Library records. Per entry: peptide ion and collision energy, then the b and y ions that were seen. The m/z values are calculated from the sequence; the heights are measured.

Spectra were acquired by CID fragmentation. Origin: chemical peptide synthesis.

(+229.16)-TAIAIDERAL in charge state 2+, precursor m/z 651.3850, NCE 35
331.2179 / 3 <b(1)>
358.7005 / 2 <y(6)(2+)>
359.2401 / 9 <y(3)>
402.2550 / 6 <b(2)>
486.2797 / 3 <y(9)(2+)>
488.2827 / 98 <y(4)>
515.3391 / 10 <b(3)>
550.3191 / 14 <b(8)(2+)>
585.8376 / 21 <b(9)(2+)>
586.3762 / 25 <b(4)>
603.3097 / 4 <y(5)>
699.4603 / 9 <b(5)>
716.3937 / 4 <y(6)>
787.4308 / 8 <y(7)>
814.4872 / 100 <b(6)>
900.5149 / 6 <y(8)>
943.5298 / 7 <b(7)>
971.5520 / 6 <y(9)>

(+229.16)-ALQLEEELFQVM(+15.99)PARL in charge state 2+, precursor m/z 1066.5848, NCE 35
456.2929 / 33 <y(4)>
542.3500 / 67 <b(3)>
655.4340 / 33 <b(4)>
784.4766 / 67 <b(5)>
830.4553 / 33 <y(7)>
913.5192 / 100 <b(6)>
977.5237 / 100 <y(8)>
1001.0375 / 100 <b(15)(2+)>
1042.5618 / 100 <b(7)>
1155.6459 / 100 <b(8)>
1302.7142 / 33 <b(9)>
1430.7728 / 67 <b(10)>
1477.7356 / 33 <y(12)>
1529.8413 / 67 <b(11)>

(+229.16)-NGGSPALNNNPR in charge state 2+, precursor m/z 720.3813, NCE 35
272.1717 / 21 <y(2)>
344.2131 / 34 <b(1)>
386.2146 / 4 <y(3)>
401.2346 / 25 <b(2)>
448.2408 / 3 <y(8)(2+)>
458.2561 / 29 <b(3)>
500.2576 / 12 <y(4)>
520.2676 / 17 <y(10)(2+)>
545.2881 / 79 <b(4)>
614.3005 / 25 <y(5)>
642.3409 / 21 <b(5)>
713.3780 / 25 <b(6)>
727.3846 / 7 <y(6)>
798.4217 / 20 <y(7)>
826.4620 / 36 <b(7)>
895.4744 / 100 <y(8)>
940.5049 / 26 <b(8)>
982.5065 / 25 <y(9)>
1039.5280 / 26 <y(10)>
1054.5479 / 25 <b(9)>
1096.5494 / 59 <y(11)>
1168.5908 / 75 <b(10)>
1265.6436 / 32 <b(11)>